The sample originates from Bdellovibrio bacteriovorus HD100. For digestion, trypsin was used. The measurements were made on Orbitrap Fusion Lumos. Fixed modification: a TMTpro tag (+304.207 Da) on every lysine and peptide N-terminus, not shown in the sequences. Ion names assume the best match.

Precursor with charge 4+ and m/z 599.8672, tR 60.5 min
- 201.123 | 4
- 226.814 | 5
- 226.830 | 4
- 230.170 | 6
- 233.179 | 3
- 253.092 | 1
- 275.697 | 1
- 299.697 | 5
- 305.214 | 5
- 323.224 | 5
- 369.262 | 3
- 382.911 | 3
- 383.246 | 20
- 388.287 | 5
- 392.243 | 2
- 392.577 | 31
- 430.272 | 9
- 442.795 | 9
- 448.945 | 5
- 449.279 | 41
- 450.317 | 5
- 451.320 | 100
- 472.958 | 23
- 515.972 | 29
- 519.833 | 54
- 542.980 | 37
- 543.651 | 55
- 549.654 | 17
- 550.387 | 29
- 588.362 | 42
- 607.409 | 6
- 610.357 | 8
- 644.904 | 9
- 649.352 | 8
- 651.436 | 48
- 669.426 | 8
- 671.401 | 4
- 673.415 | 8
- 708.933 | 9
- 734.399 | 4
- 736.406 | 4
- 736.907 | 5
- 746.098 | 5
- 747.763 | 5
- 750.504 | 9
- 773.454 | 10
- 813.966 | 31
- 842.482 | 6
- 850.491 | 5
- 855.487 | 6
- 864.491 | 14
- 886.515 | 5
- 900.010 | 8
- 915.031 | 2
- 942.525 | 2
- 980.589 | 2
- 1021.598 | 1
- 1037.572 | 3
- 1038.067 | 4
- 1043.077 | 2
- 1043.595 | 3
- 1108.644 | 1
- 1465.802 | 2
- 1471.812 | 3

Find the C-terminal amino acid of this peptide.
The residue is lysine (K).

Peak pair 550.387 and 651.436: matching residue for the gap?
The distance between the peaks is 101.049, which fits the residue mass of threonine (T), 101.048.

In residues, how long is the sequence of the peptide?
Length: 14 residues.

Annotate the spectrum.
- int. TV, 201.12
- y2++, 275.70
- cleaved tag, 305.21
- b1++, 369.26
- b5+++, 392.58
- b6+++, 430.27
- b2++, 442.80
- b7+++, 449.28
- y1, 451.32
- b8+++, 472.96
- b9+++, 515.97
- b4++, 519.83
- b10+++, 549.65
- y2, 550.39
- b5++, 588.36
- b6++, 644.90
- y3, 651.44
- b7++, 673.42
- b8++, 708.93
- y4, 750.50
- b9++, 773.45
- b12-H2O++, 915.03
- y6, 980.59
- y8, 1108.64

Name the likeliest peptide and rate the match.
KFPGHLGAETVTVK
Conf.: near certain

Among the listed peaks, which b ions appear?
b1, b2, b4, b5, b6, b7, b8, b9 and b10.

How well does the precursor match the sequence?
Compared with the calculated m/z (599.8675), the error amounts to -0.5 ppm.

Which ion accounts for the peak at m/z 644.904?
The m/z 644.904 peak is b6++, meaning the first 6 residues (KFPGHL), charge 2+.

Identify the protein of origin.
Large ribosomal subunit protein uL3 (rplC, Q6MJ15), residues 174 to 187.